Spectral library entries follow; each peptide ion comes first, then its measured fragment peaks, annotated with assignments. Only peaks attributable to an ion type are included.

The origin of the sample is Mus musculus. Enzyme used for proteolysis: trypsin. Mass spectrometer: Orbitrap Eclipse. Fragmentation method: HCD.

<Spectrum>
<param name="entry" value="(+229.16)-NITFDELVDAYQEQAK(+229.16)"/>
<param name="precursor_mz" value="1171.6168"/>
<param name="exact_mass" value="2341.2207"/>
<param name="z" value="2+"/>
<masses>230.170 344.213 376.275 820.439 949.481 558.344 457.297 429.302 447.312 316.218 1062.564 136.076 1276.656 575.371 704.414 120.081 921.485 1066.569 832.472 1161.633 286.139 292.129 803.415</masses>
<heights>10000 5308 3250 3103 2428 2118 2084 1794 1246 1245 1113 914 906 856 804 627 599 573 464 412 404 372 370</heights>
<annotation>"whole tag" "b1+" "y1+" "b5+" "b6+" "b3+" "b2+" "a2+" "y2+" "a1+" "b7+" "imm Y" "b9+" "y3+" "y4+" "imm F" "a6+" "y7+" "y5+" "b8+" "VDA internal" "YQ internal" "b5-NH3+"</annotation>
</Spectrum>
Conf.: 99%